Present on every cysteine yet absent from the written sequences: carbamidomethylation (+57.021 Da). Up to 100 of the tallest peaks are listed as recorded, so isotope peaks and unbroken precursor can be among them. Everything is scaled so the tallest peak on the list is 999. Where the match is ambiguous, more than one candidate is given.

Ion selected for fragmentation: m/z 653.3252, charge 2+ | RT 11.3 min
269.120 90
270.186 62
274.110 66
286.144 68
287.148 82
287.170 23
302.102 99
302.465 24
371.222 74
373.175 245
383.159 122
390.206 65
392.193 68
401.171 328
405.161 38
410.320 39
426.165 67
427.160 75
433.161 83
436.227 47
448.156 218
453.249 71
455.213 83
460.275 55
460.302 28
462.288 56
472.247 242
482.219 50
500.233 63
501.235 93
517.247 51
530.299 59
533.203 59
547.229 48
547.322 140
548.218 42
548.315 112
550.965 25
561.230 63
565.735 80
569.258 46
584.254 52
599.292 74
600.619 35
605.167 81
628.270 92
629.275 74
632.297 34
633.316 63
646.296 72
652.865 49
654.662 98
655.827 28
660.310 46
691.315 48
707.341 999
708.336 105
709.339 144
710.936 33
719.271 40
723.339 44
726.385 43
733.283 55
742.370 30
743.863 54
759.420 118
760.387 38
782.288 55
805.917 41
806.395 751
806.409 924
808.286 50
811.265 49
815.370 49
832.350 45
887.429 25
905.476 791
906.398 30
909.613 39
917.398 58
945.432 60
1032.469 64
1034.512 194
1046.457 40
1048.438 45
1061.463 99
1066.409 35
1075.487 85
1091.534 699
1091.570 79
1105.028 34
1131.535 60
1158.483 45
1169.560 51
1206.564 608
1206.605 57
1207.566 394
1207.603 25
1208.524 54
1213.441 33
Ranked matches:
1) VDGEVVCSAELK [99%]
Molecular formula: C54H92N14O21S
Monoisotopic mass: 1304.6282 Da
Precursor mass error: +5.8 ppm
Intensity explained: 48%
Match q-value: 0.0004
Order not shown by the fragments: C7-S8, L11-K12
Fragment matches:
707.341: y6
806.409: y7
905.476: y8
1091.534: y10
1206.564: y11
1207.566: y11 13C
401.171: b4
1034.512: y9
383.159: b4-H2O
371.222: y3-H2O
599.292: b6
453.249: y8 2+
500.233: b5
917.398: b9
460.275: y4
482.219: b5-H2O
1046.457: b10

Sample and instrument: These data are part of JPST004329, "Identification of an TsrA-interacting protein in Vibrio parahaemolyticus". TsrA-His6 immobilised on Ni-NTA beads and incubated with V. parahaemolyticus lysate; bound proteins separated by SDS-PAGE, Coomassie stained, ~17 kDa band excised for LC-MS/MS protein identification. The sample: organism: Vibrio parahaemolyticus; strain: RIMD2210633. Cleavage enzyme: trypsin.